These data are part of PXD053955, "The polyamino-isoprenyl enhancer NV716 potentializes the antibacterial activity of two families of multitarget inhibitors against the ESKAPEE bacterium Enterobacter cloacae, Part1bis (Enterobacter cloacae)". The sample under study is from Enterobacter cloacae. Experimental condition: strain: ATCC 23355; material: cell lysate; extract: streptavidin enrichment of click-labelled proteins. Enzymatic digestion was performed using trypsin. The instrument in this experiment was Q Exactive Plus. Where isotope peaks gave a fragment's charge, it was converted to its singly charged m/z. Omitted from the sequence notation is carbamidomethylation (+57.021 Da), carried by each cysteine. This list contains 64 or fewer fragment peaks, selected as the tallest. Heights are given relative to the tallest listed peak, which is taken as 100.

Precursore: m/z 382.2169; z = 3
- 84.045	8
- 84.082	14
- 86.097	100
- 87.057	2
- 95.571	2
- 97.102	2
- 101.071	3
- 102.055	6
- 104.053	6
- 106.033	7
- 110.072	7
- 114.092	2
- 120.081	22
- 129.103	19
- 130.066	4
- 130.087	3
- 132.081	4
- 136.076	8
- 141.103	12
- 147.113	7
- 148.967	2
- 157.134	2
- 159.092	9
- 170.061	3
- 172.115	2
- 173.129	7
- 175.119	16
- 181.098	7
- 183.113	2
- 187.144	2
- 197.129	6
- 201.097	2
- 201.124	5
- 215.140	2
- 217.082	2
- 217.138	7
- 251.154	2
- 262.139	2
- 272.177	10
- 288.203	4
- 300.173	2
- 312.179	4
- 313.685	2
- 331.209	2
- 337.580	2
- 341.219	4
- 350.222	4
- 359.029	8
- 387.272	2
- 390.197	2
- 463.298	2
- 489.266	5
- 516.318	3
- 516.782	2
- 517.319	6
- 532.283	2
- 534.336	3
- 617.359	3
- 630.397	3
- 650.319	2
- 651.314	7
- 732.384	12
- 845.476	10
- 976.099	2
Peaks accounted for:
86.097: imm(L/I)
129.103: y1-H2O
84.082: imm(K-NH3)
732.384: y6
272.177: a2
845.476: y7
159.092: imm(W)
84.045: imm(Q-NH3)
147.113: y1
489.266: y4
617.359: y5
130.087: y1-NH3
101.071: imm(Q)
300.173: b2
390.197: y3
262.139: y2
Peptide call: LWLDKVQDK, 0.99
Error: +0.1 ppm | Matched intensity: 50% | Precursor neutral mass: 1143.629 Da